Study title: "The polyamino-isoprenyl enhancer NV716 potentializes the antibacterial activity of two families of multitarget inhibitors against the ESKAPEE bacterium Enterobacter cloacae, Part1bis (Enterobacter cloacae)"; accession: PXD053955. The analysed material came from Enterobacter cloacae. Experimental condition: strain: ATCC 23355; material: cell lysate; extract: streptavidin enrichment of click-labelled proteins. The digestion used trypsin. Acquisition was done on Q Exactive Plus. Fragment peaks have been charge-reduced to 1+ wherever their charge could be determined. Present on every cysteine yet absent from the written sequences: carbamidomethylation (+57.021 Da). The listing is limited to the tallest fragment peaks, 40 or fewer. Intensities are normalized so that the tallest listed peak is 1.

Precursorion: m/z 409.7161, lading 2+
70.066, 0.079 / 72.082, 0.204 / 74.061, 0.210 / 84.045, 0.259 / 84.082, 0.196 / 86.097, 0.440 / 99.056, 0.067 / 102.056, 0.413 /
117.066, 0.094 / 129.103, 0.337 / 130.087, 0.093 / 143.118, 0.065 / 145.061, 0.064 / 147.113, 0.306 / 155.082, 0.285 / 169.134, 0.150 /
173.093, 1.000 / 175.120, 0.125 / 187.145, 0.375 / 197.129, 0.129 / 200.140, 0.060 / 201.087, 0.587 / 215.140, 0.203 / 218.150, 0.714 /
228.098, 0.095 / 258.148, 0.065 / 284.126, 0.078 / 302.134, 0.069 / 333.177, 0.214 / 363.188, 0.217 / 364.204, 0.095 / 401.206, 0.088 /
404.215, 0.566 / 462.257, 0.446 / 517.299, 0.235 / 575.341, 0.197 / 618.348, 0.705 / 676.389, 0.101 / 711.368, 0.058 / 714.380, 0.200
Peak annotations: imm(T) (74.06); imm(E-H2O) (84.05); imm(K-NH3) (84.08); imm(L/I) (86.10); imm(E) (102.06); y1-H2O (129.10); y1-NH3 (130.09); y1 (147.11); a2 (173.09); int. TI-CO (187.15); int. TI-H2O (197.13); y2-H2O (200.14); b2 (201.09); int. TI (215.14); y2 (218.15); b3-H2O (284.13); b3 (302.13); y3 (333.18); precursor-NH3 2+ (401.21); y4 (404.22); y5 (517.30); y6 (618.35)
Candidates, best first:
- AETIADAK, probability 99%
Modified residues: none | Molecular formula: C34H59N9O14 | Monoisotopic mass: 817.4181 Da | Mass error: -0.6 ppm | Intensity explained: 74% | Bond coverage: 6 of 7 | Measured neutral mass: 817.418 Da | Order taken from the database: A1-E2